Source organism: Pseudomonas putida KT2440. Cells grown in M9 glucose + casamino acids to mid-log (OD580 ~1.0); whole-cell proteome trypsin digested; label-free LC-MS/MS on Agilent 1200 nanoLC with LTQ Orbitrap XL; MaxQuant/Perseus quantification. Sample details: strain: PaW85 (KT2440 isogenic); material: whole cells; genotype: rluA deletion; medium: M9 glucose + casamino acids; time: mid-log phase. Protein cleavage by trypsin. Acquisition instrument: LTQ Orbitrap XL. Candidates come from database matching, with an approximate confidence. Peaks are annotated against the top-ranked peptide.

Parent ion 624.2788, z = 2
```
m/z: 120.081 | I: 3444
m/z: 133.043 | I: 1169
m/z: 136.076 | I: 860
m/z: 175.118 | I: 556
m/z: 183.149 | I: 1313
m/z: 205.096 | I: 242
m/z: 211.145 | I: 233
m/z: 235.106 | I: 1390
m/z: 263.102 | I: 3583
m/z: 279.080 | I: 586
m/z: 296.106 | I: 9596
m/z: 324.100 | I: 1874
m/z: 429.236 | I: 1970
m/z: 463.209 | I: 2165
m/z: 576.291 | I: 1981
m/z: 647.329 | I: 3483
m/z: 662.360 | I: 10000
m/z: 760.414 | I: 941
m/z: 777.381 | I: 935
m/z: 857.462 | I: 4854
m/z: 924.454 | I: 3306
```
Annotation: Imm-F at 120.081, a1 at 133.043, Imm-Y at 136.076, y1 at 175.118, a2 at 296.106, b2 at 324.100, y5 at 662.360, y6 at 777.381, y7 at 924.454
First choice: C(+57.02)YFDPNLYR
Conf.: 0.99
Mods: carbamidomethylation on C1
Theoretical neutral mass: 1246.5441 Da
Error: -0.8 ppm
Matched intensity: 58%
Bond coverage: 4 of 8
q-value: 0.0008
Species: Pseudomonas putida
Measured neutral mass: 1246.543 Da
Residues whose order the peaks leave open: C1-Y2, P5-Y8
Likely also present: FDEPLALAC(+57.02)GR, 2+, precursor 624.80. Ions: b2 at 263.102, y4 at 463.209, y5 at 576.291, y6 at 647.329, y7 at 760.414, y8 at 857.462